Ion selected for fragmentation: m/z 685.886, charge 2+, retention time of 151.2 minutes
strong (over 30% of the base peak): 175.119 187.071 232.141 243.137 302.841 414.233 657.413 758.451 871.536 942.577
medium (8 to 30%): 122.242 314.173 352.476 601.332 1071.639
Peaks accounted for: {"175.119": "y1+ +R", "232.141": "y2+ +G", "758.451": "y7+", "871.536": "y8+ +L", "942.577": "y9+ +A", "187.071": "b2+ +EG", "243.137": "LE internal", "314.173": "LEA internal", "414.233": "ALTQ internal"}
Ranked matches:
  EGLEALTQALIGR - near certain, 99%
Modifications: none | Formula: C59H103N17O20 | Calculated monoisotopic mass: 1369.7565 Da | Backbone bonds with an ion: 6 of 12 | Measured neutral mass: 1369.757 Da | Residues the ladder does not order: E1-G2, L3-E4, T7-I11

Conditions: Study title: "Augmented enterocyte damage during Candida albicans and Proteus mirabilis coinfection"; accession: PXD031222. Organisms in this study: Candida albicans and Proteus mirabilis HI4320. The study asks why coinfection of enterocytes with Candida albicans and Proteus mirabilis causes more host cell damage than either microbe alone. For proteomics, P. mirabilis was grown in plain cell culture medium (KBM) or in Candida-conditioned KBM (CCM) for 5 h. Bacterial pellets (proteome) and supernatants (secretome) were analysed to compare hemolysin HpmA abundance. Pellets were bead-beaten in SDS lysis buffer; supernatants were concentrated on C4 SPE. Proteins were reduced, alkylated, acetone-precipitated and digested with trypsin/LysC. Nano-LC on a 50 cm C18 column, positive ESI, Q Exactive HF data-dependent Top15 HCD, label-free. Recorded for this sample: strain: HI4320; medium: KBM cell culture medium; treatment: none (unconditioned medium); time: 5 h. Digest: trypsin. Data acquired on Q Exactive HF.